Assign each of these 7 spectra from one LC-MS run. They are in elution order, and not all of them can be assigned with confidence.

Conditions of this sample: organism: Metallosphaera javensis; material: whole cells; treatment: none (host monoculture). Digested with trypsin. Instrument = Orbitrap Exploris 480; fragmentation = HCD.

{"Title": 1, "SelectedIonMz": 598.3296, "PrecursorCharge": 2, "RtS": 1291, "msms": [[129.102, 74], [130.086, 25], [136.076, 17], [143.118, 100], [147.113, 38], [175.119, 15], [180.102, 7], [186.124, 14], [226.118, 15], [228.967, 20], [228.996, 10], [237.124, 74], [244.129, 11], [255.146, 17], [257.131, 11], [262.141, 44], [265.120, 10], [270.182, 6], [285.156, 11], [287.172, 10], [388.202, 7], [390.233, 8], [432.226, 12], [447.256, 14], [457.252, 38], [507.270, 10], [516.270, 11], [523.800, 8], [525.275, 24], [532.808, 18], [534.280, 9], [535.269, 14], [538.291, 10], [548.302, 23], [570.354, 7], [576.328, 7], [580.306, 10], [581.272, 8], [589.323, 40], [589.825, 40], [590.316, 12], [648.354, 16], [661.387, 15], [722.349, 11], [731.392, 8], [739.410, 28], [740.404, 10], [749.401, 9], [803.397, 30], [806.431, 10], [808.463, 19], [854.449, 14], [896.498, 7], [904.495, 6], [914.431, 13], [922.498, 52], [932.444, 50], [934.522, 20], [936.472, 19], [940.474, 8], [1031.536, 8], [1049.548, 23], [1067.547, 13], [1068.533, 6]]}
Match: MK[Methyl]NFLTGKDK
Certainty: good
Assignments:
y1-H2O+: 129.102
y1-NH3+: 130.086
y1+: 147.113
int(GK): 186.124
y2-H2O+: 244.129
b2-NH3+: 257.131
y2+: 262.141
int(TGK): 287.172
b3+: 388.202
y3+: 390.233
y4+: 447.256
b9-H2O++: 516.270
y9-H2O++: 523.800
b9++: 525.275
y9++: 532.808
b4+: 535.269
y5+: 548.302
parent-H2O++: 589.323
parent-H2O++ isotope: 589.825
b5+: 648.354
y6+: 661.387
b6-H2O+: 731.392
b6+: 749.401
b7+: 806.431
y7+: 808.463
y8-H2O+: 904.495
y8+: 922.498
b8+: 934.522
b9-H2O+: 1031.536
b9+: 1049.548

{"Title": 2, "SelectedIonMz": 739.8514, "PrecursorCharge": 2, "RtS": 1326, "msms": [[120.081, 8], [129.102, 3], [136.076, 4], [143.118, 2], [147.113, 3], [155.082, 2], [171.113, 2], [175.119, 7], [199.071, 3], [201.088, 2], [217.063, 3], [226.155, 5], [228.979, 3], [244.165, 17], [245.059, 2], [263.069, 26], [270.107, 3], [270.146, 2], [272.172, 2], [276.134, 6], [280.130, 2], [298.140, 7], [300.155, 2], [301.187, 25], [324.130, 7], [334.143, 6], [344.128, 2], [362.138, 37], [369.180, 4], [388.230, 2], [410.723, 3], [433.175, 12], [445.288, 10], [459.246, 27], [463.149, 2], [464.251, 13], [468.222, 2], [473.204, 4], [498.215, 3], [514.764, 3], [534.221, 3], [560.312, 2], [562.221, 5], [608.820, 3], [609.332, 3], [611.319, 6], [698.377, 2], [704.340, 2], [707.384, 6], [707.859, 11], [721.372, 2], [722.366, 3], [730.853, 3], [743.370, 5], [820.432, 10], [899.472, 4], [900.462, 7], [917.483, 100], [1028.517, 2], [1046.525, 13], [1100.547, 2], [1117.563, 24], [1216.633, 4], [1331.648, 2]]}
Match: M[Oxidation]DVAEPPYDQK[Methyl]R
Certainty: good
Assignments:
immonium Y: 136.076
int(VA-CO): 143.118
int(VA): 171.113
y1+: 175.119
b2-CH4SO+: 199.071
int(AE): 201.088
b2-H2O+: 245.059
b2+: 263.069
b3-CH4SO+: 298.140
int(VAE): 300.155
a3+: 334.143
b3-H2O+: 344.128
b3+: 362.138
b4-CH4SO+: 369.180
y6++: 410.723
b4+: 433.175
y3+: 445.288
y7++: 459.246
int(PPYD): 473.204
y8-H2O++: 514.764
a5+: 534.221
y4+: 560.312
b5+: 562.221
y10++: 608.820
int(PPYDQK[Methyl]): 743.370
y6+: 820.432
y7-H2O+: 899.472
y7-NH3+: 900.462
y7+: 917.483
y8-H2O+: 1028.517
y8+: 1046.525
y9-NH3+: 1100.547
y9+: 1117.563
y10+: 1216.633
y11+: 1331.648

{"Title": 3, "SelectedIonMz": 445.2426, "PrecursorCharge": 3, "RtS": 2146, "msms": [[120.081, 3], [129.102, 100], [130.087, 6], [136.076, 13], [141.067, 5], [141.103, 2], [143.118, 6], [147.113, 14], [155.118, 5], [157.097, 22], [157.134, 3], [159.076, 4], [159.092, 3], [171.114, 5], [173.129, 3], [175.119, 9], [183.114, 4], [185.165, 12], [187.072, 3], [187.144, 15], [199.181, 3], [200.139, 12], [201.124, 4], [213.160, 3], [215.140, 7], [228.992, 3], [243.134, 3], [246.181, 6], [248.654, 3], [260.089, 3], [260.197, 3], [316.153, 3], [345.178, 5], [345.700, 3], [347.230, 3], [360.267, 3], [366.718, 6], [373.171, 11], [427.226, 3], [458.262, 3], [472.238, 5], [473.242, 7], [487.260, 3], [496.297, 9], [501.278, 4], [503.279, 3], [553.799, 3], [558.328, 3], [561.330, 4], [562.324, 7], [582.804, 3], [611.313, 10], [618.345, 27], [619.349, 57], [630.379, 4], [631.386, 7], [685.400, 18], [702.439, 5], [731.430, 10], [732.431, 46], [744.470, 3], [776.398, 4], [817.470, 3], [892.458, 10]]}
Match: MSINKEKLGADK
Certainty: speculative
Alternatives: NITISDEMIK[Methyl]R - speculative; NITISDE[Methyl]MIKR - speculative
Assignments, assuming the first:
y1-H2O+: 129.102
y1-NH3+: 130.087
y1+: 147.113
y3-NH3+: 316.153
y4-NH3+: 373.171
b9++: 501.278
y5+: 503.279
y10++: 558.328
y6+: 631.386

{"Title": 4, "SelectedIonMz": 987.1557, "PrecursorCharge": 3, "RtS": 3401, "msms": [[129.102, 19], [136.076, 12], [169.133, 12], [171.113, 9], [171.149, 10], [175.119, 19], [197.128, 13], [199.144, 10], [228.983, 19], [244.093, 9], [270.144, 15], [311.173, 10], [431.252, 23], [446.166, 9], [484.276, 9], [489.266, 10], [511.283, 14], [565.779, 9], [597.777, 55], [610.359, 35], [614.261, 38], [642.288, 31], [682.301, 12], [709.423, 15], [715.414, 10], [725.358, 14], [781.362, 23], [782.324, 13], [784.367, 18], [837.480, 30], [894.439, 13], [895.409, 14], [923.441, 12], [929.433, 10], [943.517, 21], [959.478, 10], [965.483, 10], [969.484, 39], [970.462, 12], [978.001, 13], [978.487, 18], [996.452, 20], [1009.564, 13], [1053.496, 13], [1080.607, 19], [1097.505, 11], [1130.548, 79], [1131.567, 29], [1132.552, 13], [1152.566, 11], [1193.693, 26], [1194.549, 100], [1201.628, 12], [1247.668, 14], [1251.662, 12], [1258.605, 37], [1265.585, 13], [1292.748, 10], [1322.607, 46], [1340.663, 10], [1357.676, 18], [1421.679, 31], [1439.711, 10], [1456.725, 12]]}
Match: VSTPVNW[Oxidation]EPGKEVVVGAPTTLM[Oxidation]EAEMR
Certainty: tentative
Alternatives: VSTPVNW[Oxidation]EPGKEVVVGAPTTLMEAEM[Oxidation]R - speculative; VSTPVNWEP[Oxidation]GKEVVVGAPTTLM[Oxidation]EAEMR - speculative
The peaks do not settle the modification site.
Assignments, assuming the first:
y1+: 175.119
b3-H2O+: 270.144
int(PVN): 311.173
int(NW[Oxidation]E): 446.166
b5+: 484.276
y10-CH4SO++: 565.779
y10++: 597.777
int(PGKEVV): 610.359
int(PVNW[Oxidation]E): 642.288
y6+: 782.324
y7+: 895.409
b8+: 929.433
y8+: 996.452
y9+: 1097.505
y10-CH4SO+: 1130.548
y10+: 1194.549
y12-CH4SO+: 1258.605
y11+: 1265.585
y12+: 1322.607
b12+: 1340.663
y13-CH4SO+: 1357.676
y13+: 1421.679
b13+: 1439.711

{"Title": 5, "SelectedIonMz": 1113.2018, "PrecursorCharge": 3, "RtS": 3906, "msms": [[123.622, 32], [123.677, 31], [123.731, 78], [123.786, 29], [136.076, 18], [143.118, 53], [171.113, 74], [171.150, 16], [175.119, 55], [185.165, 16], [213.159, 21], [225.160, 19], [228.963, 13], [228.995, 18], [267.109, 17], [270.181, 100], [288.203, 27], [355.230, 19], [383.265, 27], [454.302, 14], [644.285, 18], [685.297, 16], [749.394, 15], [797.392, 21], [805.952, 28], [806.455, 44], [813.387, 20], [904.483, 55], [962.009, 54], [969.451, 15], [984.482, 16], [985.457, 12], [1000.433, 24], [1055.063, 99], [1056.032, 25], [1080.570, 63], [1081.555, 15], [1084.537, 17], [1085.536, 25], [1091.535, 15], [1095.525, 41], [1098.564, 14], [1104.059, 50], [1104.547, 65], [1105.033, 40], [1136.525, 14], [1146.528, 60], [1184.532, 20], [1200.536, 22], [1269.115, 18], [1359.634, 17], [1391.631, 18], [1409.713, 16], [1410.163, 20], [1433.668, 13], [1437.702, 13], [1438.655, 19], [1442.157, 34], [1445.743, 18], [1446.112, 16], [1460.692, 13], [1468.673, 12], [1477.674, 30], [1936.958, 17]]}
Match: AVVLATGGMGM[Oxidation]LYAHTTNAYINTGDGYSMALR with an M+2 precursor
Certainty: tentative
Alternatives: AVVLATGGM[Oxidation]GMLYAHTTNAYINTGDGYSMALR with an M+2 precursor - tentative
The peaks do not settle the modification site.
Assignments, assuming the first:
immonium Y: 136.076
a2+: 143.118
b2+: 171.113
y1+: 175.119
b3+: 270.181
y2+: 288.203
b4+: 383.265
b5+: 454.302
y7+: 797.392
y9+: 969.451
y11+: 1184.532
y13+: 1460.692

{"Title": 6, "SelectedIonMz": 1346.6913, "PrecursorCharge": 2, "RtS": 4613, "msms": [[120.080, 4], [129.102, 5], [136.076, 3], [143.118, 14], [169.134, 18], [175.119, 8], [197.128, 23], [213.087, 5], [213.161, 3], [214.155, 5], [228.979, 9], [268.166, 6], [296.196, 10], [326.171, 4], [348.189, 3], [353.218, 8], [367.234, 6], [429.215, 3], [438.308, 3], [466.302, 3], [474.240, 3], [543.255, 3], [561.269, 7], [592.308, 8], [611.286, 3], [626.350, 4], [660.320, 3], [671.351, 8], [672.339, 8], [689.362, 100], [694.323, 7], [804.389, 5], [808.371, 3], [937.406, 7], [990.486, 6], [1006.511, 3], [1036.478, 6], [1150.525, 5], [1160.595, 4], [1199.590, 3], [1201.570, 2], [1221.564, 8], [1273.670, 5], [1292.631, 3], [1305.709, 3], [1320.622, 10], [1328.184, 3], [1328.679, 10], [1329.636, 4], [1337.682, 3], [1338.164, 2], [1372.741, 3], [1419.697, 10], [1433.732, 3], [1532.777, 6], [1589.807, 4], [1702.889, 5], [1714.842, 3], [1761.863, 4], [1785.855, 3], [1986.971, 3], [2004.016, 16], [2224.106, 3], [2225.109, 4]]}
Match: unassigned

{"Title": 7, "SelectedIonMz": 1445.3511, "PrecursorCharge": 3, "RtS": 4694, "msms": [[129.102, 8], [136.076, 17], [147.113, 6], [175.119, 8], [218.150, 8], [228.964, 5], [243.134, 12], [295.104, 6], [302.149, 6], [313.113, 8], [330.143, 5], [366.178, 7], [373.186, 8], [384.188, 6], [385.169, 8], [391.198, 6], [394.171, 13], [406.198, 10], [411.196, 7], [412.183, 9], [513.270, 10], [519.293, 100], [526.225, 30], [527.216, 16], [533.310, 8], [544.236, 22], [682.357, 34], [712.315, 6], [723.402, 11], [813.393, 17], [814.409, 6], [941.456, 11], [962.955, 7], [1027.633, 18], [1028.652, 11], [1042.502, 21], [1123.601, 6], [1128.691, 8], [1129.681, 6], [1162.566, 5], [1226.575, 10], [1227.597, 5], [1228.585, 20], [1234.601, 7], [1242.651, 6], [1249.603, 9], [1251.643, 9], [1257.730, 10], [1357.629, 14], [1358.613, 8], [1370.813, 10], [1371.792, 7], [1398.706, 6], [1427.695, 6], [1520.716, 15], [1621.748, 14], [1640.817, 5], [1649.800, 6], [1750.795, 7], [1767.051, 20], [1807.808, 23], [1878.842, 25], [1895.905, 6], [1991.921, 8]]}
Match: QGGSVDPATDKPIGTIEQM[Oxidation]LESAIAGETYEWTQMYPGFAK with an M+1 precursor
Certainty: good
Assignments:
y1-H2O+: 129.102
immonium Y: 136.076
y1+: 147.113
y2+: 218.150
int(IE): 243.134
a4+: 302.149
b4-NH3+: 313.113
b4+: 330.143
int(PGFA): 373.186
int(DPAT): 385.169
b5-H2O+: 411.196
b5-NH3+: 412.183
int(PATDK): 513.270
y5+: 519.293
b6-H2O+: 526.225
b6-NH3+: 527.216
b6+: 544.236
y6+: 682.357
y7+: 813.393
y8+: 941.456
b19-NH3++: 962.955
y9+: 1042.502
b23-H2O++: 1162.566
y10+: 1228.585
b13-NH3+: 1249.603
y11+: 1357.629
y13+: 1621.748
b17-NH3+: 1649.800
y14+: 1750.795
y15+: 1807.808
y16+: 1878.842
y17+: 1991.921